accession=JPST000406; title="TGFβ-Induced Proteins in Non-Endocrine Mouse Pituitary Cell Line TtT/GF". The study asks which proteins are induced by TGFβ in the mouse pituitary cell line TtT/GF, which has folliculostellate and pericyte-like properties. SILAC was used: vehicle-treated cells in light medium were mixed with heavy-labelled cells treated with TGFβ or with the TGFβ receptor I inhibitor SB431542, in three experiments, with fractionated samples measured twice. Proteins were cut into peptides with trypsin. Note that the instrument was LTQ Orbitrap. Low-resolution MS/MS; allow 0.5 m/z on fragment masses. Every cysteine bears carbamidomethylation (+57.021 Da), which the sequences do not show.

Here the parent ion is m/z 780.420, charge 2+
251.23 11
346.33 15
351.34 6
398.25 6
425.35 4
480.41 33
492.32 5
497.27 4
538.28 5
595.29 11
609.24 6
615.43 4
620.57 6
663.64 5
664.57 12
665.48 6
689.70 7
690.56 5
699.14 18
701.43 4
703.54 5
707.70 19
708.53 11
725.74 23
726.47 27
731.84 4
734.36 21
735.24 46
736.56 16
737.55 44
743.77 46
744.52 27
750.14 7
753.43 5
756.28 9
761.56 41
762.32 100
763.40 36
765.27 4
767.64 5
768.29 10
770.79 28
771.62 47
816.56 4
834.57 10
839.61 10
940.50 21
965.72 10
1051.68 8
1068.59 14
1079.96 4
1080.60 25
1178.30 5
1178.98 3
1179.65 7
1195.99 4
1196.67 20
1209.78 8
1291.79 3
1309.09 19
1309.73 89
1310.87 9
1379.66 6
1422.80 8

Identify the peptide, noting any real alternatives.
HILQQTLMDEGLR[Label:13C(6)] 99%

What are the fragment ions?
b2 (251.23); b3-H2O (346.33); y3 (351.34); y4 (480.41); b4 (492.32); y5 (595.29); b5 (620.57); y6 (726.47); p-H2O++ (771.62); b7-H2O (816.56); b7 (834.57); y7 (839.61); y8 (940.50); y9 (1068.59); b9 (1080.60); y10-NH3 (1179.65); y10 (1196.67); y11-H2O (1291.79); y11 (1309.73); y11 M+1 (1310.87); b12 (1379.66); y12 (1422.80)

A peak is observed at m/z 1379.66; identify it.
What appears at m/z 1379.66 is b12, namely the first 12 residues (HILQQTLMDEGL), charge 1+.

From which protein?
NGFI-A-binding protein 2 (Nab2, Q61127), residues 453 to 465.

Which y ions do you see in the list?
y3, y4, y5, y6, y7, y8, y9, y10, y11 and y12.